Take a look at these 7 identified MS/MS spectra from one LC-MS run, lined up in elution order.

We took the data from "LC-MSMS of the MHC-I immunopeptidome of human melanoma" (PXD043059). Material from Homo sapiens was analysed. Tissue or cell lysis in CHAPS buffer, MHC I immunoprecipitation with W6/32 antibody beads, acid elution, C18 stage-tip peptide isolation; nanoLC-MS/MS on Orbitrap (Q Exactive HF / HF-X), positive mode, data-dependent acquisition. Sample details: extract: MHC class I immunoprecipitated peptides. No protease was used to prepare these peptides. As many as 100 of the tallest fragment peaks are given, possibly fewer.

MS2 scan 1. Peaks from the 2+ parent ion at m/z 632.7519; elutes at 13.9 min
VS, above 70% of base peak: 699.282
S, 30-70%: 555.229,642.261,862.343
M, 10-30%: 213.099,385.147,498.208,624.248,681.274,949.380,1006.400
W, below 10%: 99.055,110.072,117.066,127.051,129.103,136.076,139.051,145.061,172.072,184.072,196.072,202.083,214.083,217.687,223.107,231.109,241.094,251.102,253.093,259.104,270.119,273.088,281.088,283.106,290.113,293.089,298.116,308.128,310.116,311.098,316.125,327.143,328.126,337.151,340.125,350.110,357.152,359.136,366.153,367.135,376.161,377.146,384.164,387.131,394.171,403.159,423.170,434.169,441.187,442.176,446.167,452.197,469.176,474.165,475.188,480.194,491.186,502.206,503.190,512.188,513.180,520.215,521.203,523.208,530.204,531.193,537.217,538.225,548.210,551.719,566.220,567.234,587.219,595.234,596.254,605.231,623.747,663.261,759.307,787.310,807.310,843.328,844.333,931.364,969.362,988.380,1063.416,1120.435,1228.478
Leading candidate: GSGGGSYGSGGGGGGHG (prob. 99%)
Theoretical neutral mass: 1263.4865 Da
Precursor error: +2.2 ppm
Neutral mass: 1263.489 Da
Peak assignments: 110.07 -> immonium H; 117.07 -> a2; 127.05 -> b2-H2O; 136.08 -> immonium Y; 145.06 -> b2; 172.07 -> internal GGG; 184.07 -> b3-H2O; 202.08 -> b3; 213.10 -> y2; 223.11 -> internal SY-CO; 231.11 -> a4; 241.09 -> b4-H2O; 251.10 -> internal SY; 259.10 -> b4; 270.12 -> y3; 298.12 -> b5-H2O; 316.13 -> b5; 327.14 -> y4; 384.16 -> y5; 385.15 -> b6-H2O; 403.16 -> b6; 441.19 -> y6; 475.19 -> y12 2+; 498.21 -> y7; 523.21 -> y14-H2O 2+; 538.23 -> a7; 548.21 -> b7-H2O; 551.72 -> y15-H2O 2+; 555.23 -> y8; 566.22 -> b7; 595.23 -> b16 2+; 605.23 -> b8-H2O; 623.75 -> parent-H2O 2+; 624.25 -> parent-NH3 2+; 642.26 -> y9; 681.27 -> y10-H2O; 699.28 -> y10; 844.33 -> y11-H2O; 862.34 -> y11; 931.36 -> y12-H2O; 949.38 -> y12; 988.38 -> y13-H2O; 1006.40 -> y13; 1063.42 -> y14; 1120.44 -> y15

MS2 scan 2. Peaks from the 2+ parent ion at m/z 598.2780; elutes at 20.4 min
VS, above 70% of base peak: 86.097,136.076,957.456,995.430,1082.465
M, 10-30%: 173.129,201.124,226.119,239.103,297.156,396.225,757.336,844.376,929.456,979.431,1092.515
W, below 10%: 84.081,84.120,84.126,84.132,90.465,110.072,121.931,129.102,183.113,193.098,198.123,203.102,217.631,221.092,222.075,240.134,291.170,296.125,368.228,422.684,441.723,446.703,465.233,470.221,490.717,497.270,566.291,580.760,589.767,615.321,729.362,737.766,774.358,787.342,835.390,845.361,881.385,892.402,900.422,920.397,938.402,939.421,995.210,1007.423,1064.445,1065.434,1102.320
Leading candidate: ISGGGSRGGGGGGYG (prob. 99%)
Theoretical neutral mass: 1194.5378 Da
Precursor error: +3.1 ppm
Neutral mass: 1194.541 Da
Peak assignments: 86.10 -> immonium L/I; 136.08 -> immonium Y; 173.13 -> a2; 183.11 -> b2-H2O; 201.12 -> b2; 221.09 -> y2-H2O; 239.10 -> y2; 240.13 -> b3-H2O; 296.13 -> y3; 297.16 -> b4-H2O; 470.22 -> b13-H2O 2+; 589.77 -> parent-NH3 2+; 615.32 -> b7; 729.36 -> b9; 881.39 -> y11; 900.42 -> b12; 920.40 -> y12-H2O; 929.46 -> a13; 938.40 -> y12; 957.46 -> b13; 995.43 -> y13; 1064.45 -> y14-H2O; 1065.43 -> y14-NH3; 1082.47 -> y14

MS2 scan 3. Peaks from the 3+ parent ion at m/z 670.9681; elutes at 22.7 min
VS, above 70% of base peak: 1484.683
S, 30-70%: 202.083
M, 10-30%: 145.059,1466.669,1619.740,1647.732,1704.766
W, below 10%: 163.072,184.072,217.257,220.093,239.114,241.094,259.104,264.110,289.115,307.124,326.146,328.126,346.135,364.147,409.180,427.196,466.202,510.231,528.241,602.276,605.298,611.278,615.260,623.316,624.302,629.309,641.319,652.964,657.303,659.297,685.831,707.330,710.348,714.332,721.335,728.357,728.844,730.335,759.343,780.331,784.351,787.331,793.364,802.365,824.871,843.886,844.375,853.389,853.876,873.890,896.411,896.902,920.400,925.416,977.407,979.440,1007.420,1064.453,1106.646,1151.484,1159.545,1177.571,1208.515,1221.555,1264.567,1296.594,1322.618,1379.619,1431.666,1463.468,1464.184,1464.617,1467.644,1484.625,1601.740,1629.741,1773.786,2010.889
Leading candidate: TSHTTISGGGSRGGGGGGYGSGGS (prob. 99%)
Theoretical neutral mass: 2009.8787 Da
Precursor error: +1.9 ppm
Neutral mass: 2009.882 Da
Peak assignments: 145.06 -> y2-H2O; 163.07 -> y2; 202.08 -> y3-H2O; 220.09 -> y3; 239.11 -> internal HT; 259.10 -> internal SGGG; 289.12 -> y4-H2O; 307.12 -> y4; 326.15 -> b3; 346.14 -> y5-H2O; 364.15 -> y5; 409.18 -> b4-H2O; 427.20 -> b4; 510.23 -> b5-H2O; 528.24 -> b5; 623.32 -> b6-H2O; 641.32 -> b6; 657.30 -> b15 2+; 685.83 -> b16 2+; 710.35 -> b7-H2O; 714.33 -> b17 2+; 728.36 -> b7; 784.35 -> y20-NH3 2+; 843.89 -> b20-H2O 2+; 844.38 -> b20-NH3 2+; 896.41 -> b21 2+; 1007.42 -> y13-H2O; 1151.48 -> y15-H2O; 1208.52 -> y16-H2O; 1296.59 -> b15-NH3; 1466.67 -> b18-H2O; 1467.64 -> b18-NH3; 1484.68 -> b18; 1629.74 -> b19-H2O; 1647.73 -> b19; 1704.77 -> b20; 1773.79 -> b21-H2O; 2010.89 -> parent

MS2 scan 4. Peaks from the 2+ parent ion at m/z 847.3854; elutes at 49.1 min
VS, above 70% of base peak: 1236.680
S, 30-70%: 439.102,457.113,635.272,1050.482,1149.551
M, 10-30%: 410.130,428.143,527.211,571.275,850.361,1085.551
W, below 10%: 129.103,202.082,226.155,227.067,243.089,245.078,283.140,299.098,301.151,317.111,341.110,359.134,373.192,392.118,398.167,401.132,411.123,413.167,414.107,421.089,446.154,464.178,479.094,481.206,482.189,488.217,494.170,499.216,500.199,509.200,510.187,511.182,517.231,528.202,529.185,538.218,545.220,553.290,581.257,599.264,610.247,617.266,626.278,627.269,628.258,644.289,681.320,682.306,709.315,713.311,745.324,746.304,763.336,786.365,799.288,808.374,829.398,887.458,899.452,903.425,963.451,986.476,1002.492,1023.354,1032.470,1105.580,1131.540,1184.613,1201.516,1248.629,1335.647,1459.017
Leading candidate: EDNSVVSLSQPKM[Oxidation]DE (prob. 99%)
Theoretical neutral mass: 1692.7512 Da
Precursor error: +3.0 ppm
Neutral mass: 1692.756 Da
Peak assignments: 202.08 -> internal NS; 226.16 -> internal PK; 227.07 -> b2-H2O; 245.08 -> b2; 283.14 -> internal NSV-H2O; 299.10 -> internal DNS-H2O; 301.15 -> internal NSV; 317.11 -> internal DNS; 341.11 -> b3-H2O; 373.19 -> internal PKM[Oxidation]; 392.12 -> y3-H2O; 410.13 -> y3; 428.14 -> b4-H2O; 446.15 -> b4; 488.22 -> internal PKM[Oxidation]D; 517.23 -> y9-NH3 2+; 527.21 -> b5-H2O; 528.20 -> b5-NH3; 538.22 -> y4; 545.22 -> b5; 571.28 -> y5-CH4SO; 617.27 -> y5-H2O; 626.28 -> b6-H2O; 627.27 -> b6-NH3; 635.27 -> y5; 644.29 -> b6; 713.31 -> b7-H2O; 745.32 -> y6-H2O; 746.30 -> y6-NH3; 763.34 -> y6; 786.37 -> y7-CH4SO; 850.36 -> y7; 899.45 -> y8-CH4SO; 963.45 -> y8; 986.48 -> y9-CH4SO; 1032.47 -> y9-H2O; 1050.48 -> y9; 1085.55 -> y10-CH4SO; 1131.54 -> y10-H2O; 1149.55 -> y10; 1184.61 -> y11-CH4SO; 1248.63 -> y11; 1335.65 -> y12

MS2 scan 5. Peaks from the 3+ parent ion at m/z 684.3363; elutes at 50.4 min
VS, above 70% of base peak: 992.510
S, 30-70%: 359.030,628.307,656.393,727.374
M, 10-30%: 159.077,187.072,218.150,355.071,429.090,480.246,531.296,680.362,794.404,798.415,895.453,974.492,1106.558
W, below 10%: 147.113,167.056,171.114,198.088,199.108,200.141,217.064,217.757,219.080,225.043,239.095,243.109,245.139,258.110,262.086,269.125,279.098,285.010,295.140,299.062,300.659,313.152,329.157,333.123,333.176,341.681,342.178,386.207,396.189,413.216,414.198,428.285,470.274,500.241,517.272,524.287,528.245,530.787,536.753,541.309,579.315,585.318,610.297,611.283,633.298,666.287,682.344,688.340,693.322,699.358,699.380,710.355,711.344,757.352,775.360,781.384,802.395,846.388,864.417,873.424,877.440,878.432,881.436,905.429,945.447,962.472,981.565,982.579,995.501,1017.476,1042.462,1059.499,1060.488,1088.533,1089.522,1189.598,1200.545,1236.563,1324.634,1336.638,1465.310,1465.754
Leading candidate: DAAKNQVAM[Oxidation]NPTNTVFDAK (prob. 99%)
Theoretical neutral mass: 2049.9790 Da
Precursor error: +4.0 ppm
Neutral mass: 2049.987 Da
Peak assignments: 147.11 -> y1; 159.08 -> a2; 171.11 -> internal VA; 187.07 -> b2; 199.11 -> internal PT; 200.14 -> y2-H2O; 218.15 -> y2; 219.08 -> internal AM[Oxidation]; 243.11 -> internal NQ; 258.11 -> b3; 262.09 -> internal M[Oxidation]N; 295.14 -> internal NPT-H2O; 313.15 -> internal NPT; 333.12 -> internal AM[Oxidation]N; 333.18 -> y3; 342.18 -> internal NQV; 386.21 -> b4; 413.22 -> internal NQVA; 414.20 -> internal PTNT; 470.27 -> internal KNQV; 480.25 -> y4; 500.24 -> b5; 579.32 -> y5; 610.30 -> b6-H2O; 611.28 -> b6-NH3; 628.31 -> b6; 680.36 -> y6; 699.38 -> a7; 710.36 -> b7-NH3; 727.37 -> b7; 781.38 -> b8-NH3; 794.40 -> y7; 798.42 -> b8; 877.44 -> y8-H2O; 878.43 -> y8-NH3; 895.45 -> y8; 945.45 -> b9; 974.49 -> y9-H2O; 992.51 -> y9; 1042.46 -> b10-NH3; 1059.50 -> b10; 1088.53 -> y10-H2O; 1089.52 -> y10-NH3; 1106.56 -> y10; 1236.56 -> y11-NH3; 1324.63 -> y12

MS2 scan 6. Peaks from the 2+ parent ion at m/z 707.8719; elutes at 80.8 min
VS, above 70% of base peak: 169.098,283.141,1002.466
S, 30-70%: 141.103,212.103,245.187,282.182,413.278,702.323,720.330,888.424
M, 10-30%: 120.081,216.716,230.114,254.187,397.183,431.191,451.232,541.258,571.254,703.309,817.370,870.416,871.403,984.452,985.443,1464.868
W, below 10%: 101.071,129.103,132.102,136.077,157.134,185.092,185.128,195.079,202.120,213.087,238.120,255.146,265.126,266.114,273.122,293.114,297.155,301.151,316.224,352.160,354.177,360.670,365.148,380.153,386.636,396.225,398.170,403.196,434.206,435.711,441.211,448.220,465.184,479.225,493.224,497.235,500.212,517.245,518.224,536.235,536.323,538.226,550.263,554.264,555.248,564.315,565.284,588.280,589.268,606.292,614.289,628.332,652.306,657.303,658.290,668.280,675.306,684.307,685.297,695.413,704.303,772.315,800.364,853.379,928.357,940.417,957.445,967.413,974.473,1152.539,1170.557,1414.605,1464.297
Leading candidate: QTAFSANPANPAIL (prob. 99%)
Theoretical neutral mass: 1413.7252 Da
Precursor error: +2.8 ppm
Neutral mass: 1413.729 Da
Peak assignments: 101.07 -> a1; 120.08 -> immonium F; 132.10 -> y1; 141.10 -> internal PA-CO; 157.13 -> internal AI-CO; 169.10 -> internal PA; 185.13 -> internal AI; 202.12 -> a2; 212.10 -> b2-H2O; 213.09 -> b2-NH3; 230.11 -> b2; 245.19 -> y2; 273.12 -> internal SAN; 282.18 -> internal PAI; 283.14 -> b3-H2O; 301.15 -> b3; 316.22 -> y3; 354.18 -> internal ANPA; 396.23 -> internal NPAI; 397.18 -> internal NPAN; 413.28 -> y4; 431.19 -> b4-NH3; 448.22 -> b4; 451.23 -> internal PANPA; 517.25 -> b5-H2O; 518.22 -> b5-NH3; 564.32 -> internal PANPAI; 588.28 -> b6-H2O; 589.27 -> b6-NH3; 606.29 -> b6; 695.41 -> y7; 702.32 -> b7-H2O; 703.31 -> b7-NH3; 720.33 -> b7; 800.36 -> b8-NH3; 870.42 -> b9-H2O; 871.40 -> b9-NH3; 888.42 -> b9; 974.47 -> a10; 984.45 -> b10-H2O; 985.44 -> b10-NH3; 1002.47 -> b10; 1152.54 -> b12-H2O; 1170.56 -> b12

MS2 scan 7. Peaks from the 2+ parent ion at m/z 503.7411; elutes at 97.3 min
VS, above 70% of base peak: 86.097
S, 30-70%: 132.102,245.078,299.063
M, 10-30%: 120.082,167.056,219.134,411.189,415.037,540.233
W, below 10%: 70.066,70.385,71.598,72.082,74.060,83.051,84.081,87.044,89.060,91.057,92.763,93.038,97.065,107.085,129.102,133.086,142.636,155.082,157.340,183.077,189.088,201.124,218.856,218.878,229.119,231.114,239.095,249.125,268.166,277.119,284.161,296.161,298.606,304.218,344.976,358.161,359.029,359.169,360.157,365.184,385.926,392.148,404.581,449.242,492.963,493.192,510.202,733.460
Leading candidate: [Gln->pyro-Glu]-QALDEFTSL (prob. 90%)
Theoretical neutral mass: 1005.4655 Da
Precursor error: +2.1 ppm
Neutral mass: 1005.468 Da
Peak assignments: 74.06 -> immonium T; 86.10 -> immonium L/I; 120.08 -> immonium F; 132.10 -> y1; 155.08 -> a2; 183.08 -> b2; 189.09 -> internal TS; 201.12 -> y2-H2O; 219.13 -> y2; 229.12 -> internal LD; 231.11 -> internal FT-H2O; 245.08 -> internal DE; 249.13 -> internal FT; 268.17 -> a3; 277.12 -> internal EF; 296.16 -> b3; 358.16 -> internal LDE; 392.15 -> internal DEF; 411.19 -> b4; 449.24 -> y4-H2O; 493.19 -> internal DEFT; 540.23 -> b5